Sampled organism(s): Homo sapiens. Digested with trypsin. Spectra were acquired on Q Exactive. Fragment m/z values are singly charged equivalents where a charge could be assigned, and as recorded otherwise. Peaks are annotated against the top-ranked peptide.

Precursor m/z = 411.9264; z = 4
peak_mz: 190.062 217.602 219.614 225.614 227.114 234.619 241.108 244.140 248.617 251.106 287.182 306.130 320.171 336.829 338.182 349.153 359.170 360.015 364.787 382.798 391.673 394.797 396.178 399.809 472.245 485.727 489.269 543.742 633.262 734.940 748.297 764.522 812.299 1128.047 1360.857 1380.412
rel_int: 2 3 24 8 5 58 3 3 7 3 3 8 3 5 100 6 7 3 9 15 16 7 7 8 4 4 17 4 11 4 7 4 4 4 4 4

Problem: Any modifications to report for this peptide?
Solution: Yes. To be listed: oxidation on M9.

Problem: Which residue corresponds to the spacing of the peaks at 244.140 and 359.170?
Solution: They sit 115.030 apart, and that matches aspartate (D) (residue mass 115.027).

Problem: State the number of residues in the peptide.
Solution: The peptide is 12 residues long.

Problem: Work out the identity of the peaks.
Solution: 338.182: y(2)+ +YR, 244.140: b(2)+ +SR, 359.170: b(3)+ +D, 248.617: b(4)++ +H, 306.130: b(5)++ +D, 349.153: b(8)+++ +YRD, 320.171: y(2)-H2O+, 227.114: b(2)-NH3+

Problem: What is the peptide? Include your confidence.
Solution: SRDHDYRDM[+15.9949]DYR - almost certain, 99%

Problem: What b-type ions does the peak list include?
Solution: b2, b3, b4, b5 and b8.